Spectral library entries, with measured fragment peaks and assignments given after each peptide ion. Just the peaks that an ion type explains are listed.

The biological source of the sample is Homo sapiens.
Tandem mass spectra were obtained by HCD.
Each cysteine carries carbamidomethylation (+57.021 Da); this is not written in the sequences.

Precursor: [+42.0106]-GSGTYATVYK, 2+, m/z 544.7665
- 129.103, 164 y1-H2O
- 130.087, 91 y1-NH3
- 136.076, 315 imm Y
- 147.113, 226 y1
- 159.077, 999 a2
- 187.072, 696 b2
- 226.083, 95 b3-H2O
- 235.108, 57 int YA
- 244.093, 287 b3
- 292.167, 49 y2-H2O
- 310.177, 481 y2
- 318.147, 80 int TYA-H2O
- 327.133, 80 b4-H2O
- 336.155, 72 int TYA
- 345.141, 61 b4
- 409.246, 185 y3
- 442.730, 176 y8-H2O^2
- 510.294, 276 y4
- 535.764, 96 precursor-H2O^2
- 581.331, 461 y5
- 744.395, 558 y6
- 845.440, 107 y7
- 884.451, 161 y8-H2O
- 902.464, 684 y8
Estimated probability: 0.99